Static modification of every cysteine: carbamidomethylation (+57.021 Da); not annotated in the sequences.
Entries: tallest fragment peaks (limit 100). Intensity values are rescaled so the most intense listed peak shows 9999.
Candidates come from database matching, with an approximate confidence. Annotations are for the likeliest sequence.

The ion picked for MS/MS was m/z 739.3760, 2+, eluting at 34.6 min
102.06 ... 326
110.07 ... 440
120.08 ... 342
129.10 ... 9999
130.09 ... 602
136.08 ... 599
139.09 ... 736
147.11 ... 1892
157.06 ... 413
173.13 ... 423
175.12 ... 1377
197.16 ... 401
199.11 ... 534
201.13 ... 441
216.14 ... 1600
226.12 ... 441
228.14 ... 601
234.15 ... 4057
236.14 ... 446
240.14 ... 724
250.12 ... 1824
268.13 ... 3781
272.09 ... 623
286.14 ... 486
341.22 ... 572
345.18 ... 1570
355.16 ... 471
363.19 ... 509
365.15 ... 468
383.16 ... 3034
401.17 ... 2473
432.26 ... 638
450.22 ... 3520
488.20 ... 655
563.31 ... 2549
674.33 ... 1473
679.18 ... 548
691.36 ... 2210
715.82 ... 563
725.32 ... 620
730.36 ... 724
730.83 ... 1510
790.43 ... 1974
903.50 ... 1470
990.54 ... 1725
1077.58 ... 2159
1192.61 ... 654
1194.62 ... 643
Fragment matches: 102.06 imm. E, 129.10 y1-H2O, 130.09 y1-NH3, 147.11 y1, 173.13 internal SL-CO, 201.13 internal SL, 216.14 y2-H2O, 228.14 internal VQ, 234.15 y2, 268.13 b2-H2O, 286.14 b2, 341.22 internal LVQ, 345.18 y3-H2O, 363.19 y3, 383.16 b3-H2O, 401.17 b3, 450.22 y4, 488.20 b4, 563.31 y5, 674.33 y6-NH3, 691.36 y6, 730.36 precursor-H2O²⁺, 790.43 y7, 903.50 y8, 990.54 y9, 1077.58 y10, 1192.61 y11
Interpretation: [Formyl]-EKDSSLVQLSESK
Est. probability: 0.75
Next best: EK[Formyl]DSSLVQLSESK (prob. 0.15)
The site of the modification is ambiguous.
From protein: Calcium-binding and coiled-coil domain-containing protein 1 (CALCOCO1, Q9P1Z2) | Location: 457-469 | Protein's organism: Homo sapiens | Measured neutral mass: 1476.737 Da

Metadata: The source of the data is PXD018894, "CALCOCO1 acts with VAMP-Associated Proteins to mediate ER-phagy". The material is from Homo sapiens. Sample details: strain: Flp-In T-REx HEK293; material: cell lysate; genotype: stable expression of EGFP-CALCOCO1; treatment: bait: EGFP-CALCOCO1; extract: GFP immunoprecipitate. The enzyme used for digestion was trypsin. MS2 spectra: HCD, acquired on Q Exactive.